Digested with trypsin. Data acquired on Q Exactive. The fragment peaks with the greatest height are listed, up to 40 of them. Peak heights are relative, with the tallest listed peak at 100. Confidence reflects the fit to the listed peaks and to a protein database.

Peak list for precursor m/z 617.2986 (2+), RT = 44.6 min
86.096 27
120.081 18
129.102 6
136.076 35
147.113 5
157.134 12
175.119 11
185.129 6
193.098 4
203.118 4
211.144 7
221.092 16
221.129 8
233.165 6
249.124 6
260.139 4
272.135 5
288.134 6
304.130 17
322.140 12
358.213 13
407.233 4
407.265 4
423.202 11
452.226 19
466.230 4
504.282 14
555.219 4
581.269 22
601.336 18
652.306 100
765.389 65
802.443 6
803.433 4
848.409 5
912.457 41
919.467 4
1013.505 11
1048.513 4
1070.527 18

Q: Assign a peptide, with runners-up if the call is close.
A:
- YGTFIAEYNR, near certain

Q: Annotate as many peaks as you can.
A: 86.096 immonium L/I; 120.081 immonium F; 136.076 immonium Y; 157.134 IA-CO internal; 175.119 y1; 185.129 IA internal; 193.098 a2; 221.092 b2; 221.129 TF-CO internal; 249.124 TF internal; 272.135 y2-NH3; 304.130 b3-H2O; 322.140 b3; 452.226 y3; 581.269 y4; 652.306 y5; 765.389 y6; 912.457 y7; 1013.505 y8; 1070.527 y9